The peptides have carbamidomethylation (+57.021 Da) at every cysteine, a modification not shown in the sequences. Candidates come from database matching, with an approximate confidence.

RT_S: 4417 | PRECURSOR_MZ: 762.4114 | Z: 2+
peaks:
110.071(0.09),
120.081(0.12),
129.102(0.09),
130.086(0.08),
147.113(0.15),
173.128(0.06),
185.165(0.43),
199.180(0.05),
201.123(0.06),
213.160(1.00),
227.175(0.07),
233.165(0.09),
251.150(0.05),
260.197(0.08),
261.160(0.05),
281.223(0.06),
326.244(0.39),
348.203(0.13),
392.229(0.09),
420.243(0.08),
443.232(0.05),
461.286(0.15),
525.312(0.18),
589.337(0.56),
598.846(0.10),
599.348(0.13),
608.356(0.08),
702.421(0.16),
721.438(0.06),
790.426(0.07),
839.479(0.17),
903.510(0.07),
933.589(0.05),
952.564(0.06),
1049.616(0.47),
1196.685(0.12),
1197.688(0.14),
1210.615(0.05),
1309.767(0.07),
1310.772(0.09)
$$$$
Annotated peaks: 173.128: a2, 201.123: b2, 903.510: y7-H2O, 1210.615: y10
Peptide: TVISMALLDLEYR (uncertain)

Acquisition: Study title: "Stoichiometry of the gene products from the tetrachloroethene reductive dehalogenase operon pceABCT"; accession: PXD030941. Species of origin: Dehalobacter restrictus. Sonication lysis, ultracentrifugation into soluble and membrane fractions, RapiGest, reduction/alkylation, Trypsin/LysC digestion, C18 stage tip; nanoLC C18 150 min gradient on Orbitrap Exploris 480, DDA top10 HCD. The digesting enzyme was trypsin. Acquisition: HCD on Orbitrap Exploris 480.